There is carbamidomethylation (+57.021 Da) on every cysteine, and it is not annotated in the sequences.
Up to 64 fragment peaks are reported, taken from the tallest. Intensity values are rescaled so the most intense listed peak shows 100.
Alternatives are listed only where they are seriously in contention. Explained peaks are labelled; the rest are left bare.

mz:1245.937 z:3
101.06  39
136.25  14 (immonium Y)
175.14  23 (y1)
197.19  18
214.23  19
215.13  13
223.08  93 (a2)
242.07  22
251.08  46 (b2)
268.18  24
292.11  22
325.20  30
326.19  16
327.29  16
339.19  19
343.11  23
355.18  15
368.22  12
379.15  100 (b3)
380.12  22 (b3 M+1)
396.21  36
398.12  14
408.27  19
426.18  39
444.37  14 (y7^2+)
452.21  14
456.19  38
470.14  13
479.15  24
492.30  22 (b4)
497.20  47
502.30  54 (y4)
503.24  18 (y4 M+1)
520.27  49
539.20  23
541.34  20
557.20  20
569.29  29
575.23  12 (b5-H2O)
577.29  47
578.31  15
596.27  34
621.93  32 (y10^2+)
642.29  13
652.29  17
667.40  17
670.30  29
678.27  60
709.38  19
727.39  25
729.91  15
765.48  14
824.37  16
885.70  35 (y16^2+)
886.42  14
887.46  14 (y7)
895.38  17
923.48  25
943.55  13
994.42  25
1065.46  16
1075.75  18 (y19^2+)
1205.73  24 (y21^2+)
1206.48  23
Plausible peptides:
#1 SYQLTAEDFGLTPYHQDQLAGGTPEENRDILTR, probability 90%
Calculated monoisotopic mass: 3734.7812 Da
Explained intensity: 32%
Neutral mass: 3734.789 Da
Order taken from the database: S1-Y2, T5-T12, P13-Y14, H15-D17, Q18-T23, P24-E26, N27-D29, I30-T32

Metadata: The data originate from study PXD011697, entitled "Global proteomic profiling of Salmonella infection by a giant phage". Material from Salmonella phage SPN3US was analysed. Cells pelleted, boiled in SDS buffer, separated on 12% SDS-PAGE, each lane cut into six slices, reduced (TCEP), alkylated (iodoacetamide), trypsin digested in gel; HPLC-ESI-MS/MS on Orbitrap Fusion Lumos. Proteins were digested with trypsin. Mass spectrometer used: Orbitrap Fusion Lumos. Fragment m/z values are accurate only to about 0.5.